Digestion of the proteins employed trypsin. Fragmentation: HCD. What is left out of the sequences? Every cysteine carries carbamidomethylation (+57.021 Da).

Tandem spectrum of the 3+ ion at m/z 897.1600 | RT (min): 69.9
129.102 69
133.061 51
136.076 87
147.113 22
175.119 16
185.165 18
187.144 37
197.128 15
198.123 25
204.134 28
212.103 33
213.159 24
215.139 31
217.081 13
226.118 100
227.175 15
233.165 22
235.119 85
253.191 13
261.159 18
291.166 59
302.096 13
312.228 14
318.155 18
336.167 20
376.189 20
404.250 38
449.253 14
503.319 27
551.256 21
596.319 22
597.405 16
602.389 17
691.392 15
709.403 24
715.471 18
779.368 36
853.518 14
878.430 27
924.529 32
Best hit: SKPHTLFLPQYTDADFILVVLSGK
ID confidence: 0.45
Could also be: SKPHTIFLPQYTDADFILVVLSGK (prob. 0.45)
These differ only by I and L, which have the same mass.
Annotation under the best match:
129.102 69 y1-H2O
133.061 51 ?
136.076 87 Imm-Y
147.113 22 y1
175.119 16 ?
185.165 18 ?
187.144 37 ?
197.128 15 ?
198.123 25 b2-H2O
204.134 28 y2
212.103 33 ?
213.159 24 ?
215.139 31 ?
217.081 13 ?
226.118 100 ?
227.175 15 ?
233.165 22 ?
235.119 85 ?
253.191 13 ?
261.159 18 ?
291.166 59 y3
302.096 13 internal DAD
312.228 14 internal LVV
318.155 18 internal PHT-H2O
336.167 20 internal PHT
376.189 20 internal DFI
404.250 38 y4
449.253 14 internal PHTL
503.319 27 y5
551.256 21 ?
596.319 22 internal PHTLF
597.405 16 ?
602.389 17 y6
691.392 15 ?
709.403 24 internal PHTLFL
715.471 18 y7
779.368 36 ?
853.518 14 ?
878.430 27 ?
924.529 32 b8